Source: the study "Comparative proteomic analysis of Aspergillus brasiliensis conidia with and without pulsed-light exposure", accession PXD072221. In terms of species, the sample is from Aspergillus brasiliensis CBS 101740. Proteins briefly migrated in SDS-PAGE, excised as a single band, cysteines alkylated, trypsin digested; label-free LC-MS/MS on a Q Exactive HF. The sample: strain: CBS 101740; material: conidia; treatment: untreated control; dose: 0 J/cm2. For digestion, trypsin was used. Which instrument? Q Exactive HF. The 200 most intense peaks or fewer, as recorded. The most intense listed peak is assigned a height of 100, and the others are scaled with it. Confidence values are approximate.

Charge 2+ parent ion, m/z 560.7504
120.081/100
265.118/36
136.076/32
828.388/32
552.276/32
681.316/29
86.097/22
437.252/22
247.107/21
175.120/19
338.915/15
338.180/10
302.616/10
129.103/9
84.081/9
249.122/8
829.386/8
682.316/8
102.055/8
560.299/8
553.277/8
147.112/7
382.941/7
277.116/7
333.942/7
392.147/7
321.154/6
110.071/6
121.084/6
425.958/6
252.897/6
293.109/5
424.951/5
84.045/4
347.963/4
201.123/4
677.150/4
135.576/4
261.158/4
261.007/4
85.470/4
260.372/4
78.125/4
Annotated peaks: y1 +R (175.120), y2 +Y (338.180), y3 +V (437.252), y4 +D (552.276), y5 +E (681.316), y6 +F (828.388), b2 +EY (293.109), y2-NH3 (321.154), a1 (102.055), a2 (265.118), internal FE-CO (249.122), internal FE (277.116), internal FED (392.147), imm. E-H2O (84.045), imm. F (120.081), imm. Y (136.076), imm. F isotope (121.084), y4 isotope (553.277), y5 isotope (682.316), y6 isotope (829.386)
Putative IDs:
1. EYFEDVYR | 99%
PTMs: none
Monoisotopic mass: 1119.4873 Da
Mass error: -0.9 ppm
Bond coverage: 6 of 7
Protein: Fatty acid synthase subunit beta (ASPBRDRAFT_194025, A0A1L9UV02)
Protein positions: 2052-2059
Protein's organism: Aspergillus brasiliensis
Order not fixed by the main ion series: E1-Y2